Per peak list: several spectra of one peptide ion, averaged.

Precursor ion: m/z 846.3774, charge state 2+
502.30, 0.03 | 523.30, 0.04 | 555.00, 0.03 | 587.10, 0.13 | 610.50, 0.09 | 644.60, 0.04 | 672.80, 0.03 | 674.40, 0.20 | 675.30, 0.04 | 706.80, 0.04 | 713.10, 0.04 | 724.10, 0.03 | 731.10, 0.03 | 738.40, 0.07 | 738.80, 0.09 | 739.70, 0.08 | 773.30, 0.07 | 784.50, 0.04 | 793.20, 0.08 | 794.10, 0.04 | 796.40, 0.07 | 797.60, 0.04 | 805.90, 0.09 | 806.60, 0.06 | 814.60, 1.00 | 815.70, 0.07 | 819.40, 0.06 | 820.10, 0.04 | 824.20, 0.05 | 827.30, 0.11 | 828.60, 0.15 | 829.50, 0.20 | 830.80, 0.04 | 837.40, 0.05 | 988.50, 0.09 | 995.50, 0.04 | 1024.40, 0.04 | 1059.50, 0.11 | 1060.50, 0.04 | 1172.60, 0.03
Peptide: SEMGDLAQSVSHM(ox)QR (99%)
Theoretical neutral mass: 1690.7403 Da; Matched intensity: 26%; Cleavages seen: 7 of 14; Protein: Methyl-accepting chemotaxis protein II (tar, P07017); Species: Escherichia coli; Order not fixed by the main ion series: S1-E2, G4-D5, Q8-S9, S11-R15
Fragment assignments:
674.40,y5
773.30,y6
988.50,y8
1059.50,y9
1172.60,y10
672.80,y12 2+
738.80,y13 2+
502.30,b5-H2O
587.10,y4 or y10 2+
837.40,precursor-H2O 2+
675.30,y5 iso1
1060.50,y9 iso1

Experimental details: Source species: Escherichia coli. Fragmentation was done with CID. Fragments were measured at unit resolution, so match them within 0.5 m/z.